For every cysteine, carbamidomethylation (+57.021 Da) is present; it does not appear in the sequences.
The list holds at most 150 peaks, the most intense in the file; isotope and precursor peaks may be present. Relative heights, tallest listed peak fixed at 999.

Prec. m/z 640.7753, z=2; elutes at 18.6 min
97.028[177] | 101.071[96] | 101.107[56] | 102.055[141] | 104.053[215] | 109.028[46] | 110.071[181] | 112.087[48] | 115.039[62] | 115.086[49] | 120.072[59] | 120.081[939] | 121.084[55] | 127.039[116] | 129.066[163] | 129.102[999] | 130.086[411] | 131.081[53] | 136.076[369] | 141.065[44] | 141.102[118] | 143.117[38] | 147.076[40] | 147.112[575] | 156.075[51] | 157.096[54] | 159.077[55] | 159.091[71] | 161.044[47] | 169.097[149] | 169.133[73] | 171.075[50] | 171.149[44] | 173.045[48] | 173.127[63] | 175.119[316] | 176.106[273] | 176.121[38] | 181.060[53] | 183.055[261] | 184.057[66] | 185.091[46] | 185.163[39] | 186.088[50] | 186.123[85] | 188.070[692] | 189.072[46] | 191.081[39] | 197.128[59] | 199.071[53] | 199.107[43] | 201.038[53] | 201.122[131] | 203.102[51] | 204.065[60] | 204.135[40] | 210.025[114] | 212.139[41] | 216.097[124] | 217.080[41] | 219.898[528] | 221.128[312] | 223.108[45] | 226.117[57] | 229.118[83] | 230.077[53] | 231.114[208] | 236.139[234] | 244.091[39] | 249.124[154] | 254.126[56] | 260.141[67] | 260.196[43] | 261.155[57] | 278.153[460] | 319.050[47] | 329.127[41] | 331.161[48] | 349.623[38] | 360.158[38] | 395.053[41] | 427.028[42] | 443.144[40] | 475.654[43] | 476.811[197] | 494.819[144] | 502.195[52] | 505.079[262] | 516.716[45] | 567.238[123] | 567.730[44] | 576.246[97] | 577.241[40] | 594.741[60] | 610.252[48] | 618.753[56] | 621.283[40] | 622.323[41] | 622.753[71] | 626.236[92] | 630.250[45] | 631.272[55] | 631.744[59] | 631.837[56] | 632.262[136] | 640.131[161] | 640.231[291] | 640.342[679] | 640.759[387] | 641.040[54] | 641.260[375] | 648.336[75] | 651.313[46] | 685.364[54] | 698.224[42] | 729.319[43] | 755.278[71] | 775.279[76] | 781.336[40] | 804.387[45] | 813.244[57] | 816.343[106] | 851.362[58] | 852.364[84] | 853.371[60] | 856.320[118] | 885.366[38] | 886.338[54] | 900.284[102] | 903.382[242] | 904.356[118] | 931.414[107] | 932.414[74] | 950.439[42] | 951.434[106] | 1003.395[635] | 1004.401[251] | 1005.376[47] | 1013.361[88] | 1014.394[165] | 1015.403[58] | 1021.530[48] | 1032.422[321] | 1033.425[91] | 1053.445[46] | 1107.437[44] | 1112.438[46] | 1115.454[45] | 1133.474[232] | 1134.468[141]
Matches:
- FTESSVQSDMK and a sodium ion in place of a proton (+21.982 Da), position not fixed by the fragments (fairly high)
Protein's organism: Plasmodium falciparum
Measured neutral mass: 1279.536 Da
Explained peaks:
101.071: imm Q
101.107: imm K
102.055: imm E
104.053: imm M
120.081: imm F
121.084: imm F M+1
129.102: y1-18
130.086: y1-17
147.112: y1
221.128: a2
231.114: b2-18
249.124: b2
260.141: y2-18
278.153: y2
360.158: b3-18
502.195: y4
516.716: y9(2+)
567.238: y10(2+)
630.250: y5
632.262: prec-17(2+)
729.319: y6
816.343: y7
885.366: y8-18
903.382: y8
1003.395: b9
1004.401: b9 M+1
1032.422: y9
1033.425: y9 M+1
1115.454: y10-18
1133.474: y10
1134.468: y10 M+1

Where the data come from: The sample material stems from Plasmodium falciparum 3D7. Recorded for this sample: material: parasite lysate (asexual erythrocytic stages); genotype: GFP-expressing control; treatment: GFP-Trap immunoprecipitation; time: asynchronous culture; medium: RPMI 1640-albumax with human erythrocytes; extract: GFP-Trap eluate, in-gel tryptic digest. The protein sample was treated with trypsin for digestion. Instrument used: Q Exactive HF. Fragmentation used: HCD.